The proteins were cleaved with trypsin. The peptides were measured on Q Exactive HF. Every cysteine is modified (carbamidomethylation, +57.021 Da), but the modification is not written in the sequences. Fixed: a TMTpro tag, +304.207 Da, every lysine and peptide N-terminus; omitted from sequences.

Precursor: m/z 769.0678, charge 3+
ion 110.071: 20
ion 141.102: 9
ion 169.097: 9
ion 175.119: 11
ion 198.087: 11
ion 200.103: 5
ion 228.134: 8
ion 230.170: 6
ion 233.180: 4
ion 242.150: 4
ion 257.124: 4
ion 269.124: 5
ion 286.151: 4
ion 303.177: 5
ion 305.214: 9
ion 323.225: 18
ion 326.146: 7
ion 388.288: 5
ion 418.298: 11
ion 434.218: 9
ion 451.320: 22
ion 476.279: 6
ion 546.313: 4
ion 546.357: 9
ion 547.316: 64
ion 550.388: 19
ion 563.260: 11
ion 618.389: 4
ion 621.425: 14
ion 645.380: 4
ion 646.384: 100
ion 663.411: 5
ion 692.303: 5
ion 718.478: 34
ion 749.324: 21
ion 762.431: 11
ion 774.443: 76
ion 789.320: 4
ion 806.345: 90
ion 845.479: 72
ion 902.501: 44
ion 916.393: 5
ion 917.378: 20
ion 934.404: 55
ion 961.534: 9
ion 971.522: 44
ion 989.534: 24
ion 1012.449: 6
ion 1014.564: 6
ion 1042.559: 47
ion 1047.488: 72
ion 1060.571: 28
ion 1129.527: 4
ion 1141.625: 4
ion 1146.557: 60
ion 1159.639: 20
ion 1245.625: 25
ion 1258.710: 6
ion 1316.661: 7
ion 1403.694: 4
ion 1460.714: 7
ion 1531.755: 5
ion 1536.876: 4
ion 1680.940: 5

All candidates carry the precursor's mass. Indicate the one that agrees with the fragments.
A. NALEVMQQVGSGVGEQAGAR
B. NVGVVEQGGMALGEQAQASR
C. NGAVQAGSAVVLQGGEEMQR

Option C.

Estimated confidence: 0.99
Explained peaks: y1 (175.12); internal QA (200.10); internal VQ (228.13); internal LQ (242.15); internal QAG (257.12); y2-NH3 (286.15); y2 (303.18); whole tag (305.21); y3 (434.22); b2 (476.28); b3 (547.32); y4 (563.26); a4 (618.39); b4 (646.38); y5 (692.30); y6 (749.32); b5 (774.44); y7-NH3 (789.32); y7 (806.35); b6 (845.48); b7 (902.50); y8-H2O (916.39); y8-NH3 (917.38); y8 (934.40); a8 (961.53); b8-H2O (971.52); b8 (989.53); b9-H2O (1042.56); y9 (1047.49); b9 (1060.57); y10-NH3 (1129.53); b10-H2O (1141.63); y10 (1146.56); b10 (1159.64); y11 (1245.63); b11 (1258.71); y12 (1316.66); y13 (1403.69); y14 (1460.71); y15 (1531.76)